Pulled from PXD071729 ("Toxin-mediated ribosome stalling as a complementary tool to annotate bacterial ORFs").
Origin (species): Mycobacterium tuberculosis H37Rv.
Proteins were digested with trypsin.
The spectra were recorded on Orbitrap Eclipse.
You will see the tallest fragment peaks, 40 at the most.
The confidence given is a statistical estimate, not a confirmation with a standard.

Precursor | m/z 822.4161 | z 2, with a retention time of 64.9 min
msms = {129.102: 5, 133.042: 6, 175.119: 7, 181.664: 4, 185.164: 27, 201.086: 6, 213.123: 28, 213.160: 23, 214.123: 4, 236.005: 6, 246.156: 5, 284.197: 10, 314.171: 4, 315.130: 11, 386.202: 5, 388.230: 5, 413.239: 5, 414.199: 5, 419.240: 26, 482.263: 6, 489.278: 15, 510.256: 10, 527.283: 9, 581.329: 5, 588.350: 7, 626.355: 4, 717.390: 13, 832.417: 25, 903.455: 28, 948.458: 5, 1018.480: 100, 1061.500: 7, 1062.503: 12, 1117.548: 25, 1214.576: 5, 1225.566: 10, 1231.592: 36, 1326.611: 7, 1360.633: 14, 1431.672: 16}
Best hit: VLAENVDADEVTAAAR (near certain)
Protein match: Possible transcriptional regulatory protein (Rv0339c, O33269); Measured neutral mass: 1642.818 Da; Order taken from the database: V1-L2
Ions assigned: y1 175.119; y2 246.156; y4 388.230; y5 489.278; y6 588.350; y7 717.390; y8 832.417; y9 903.455; y10 1018.480; y11 1117.548; y12 1231.592; y13 1360.633; y14 1431.672; b2 213.160; b3 284.197; b4 413.239; b5 527.283; b6 626.355; b5-NH3 510.256; a2 185.164; internal AE 201.086; internal LAE 314.171; internal AEN 315.130; internal AENV 414.199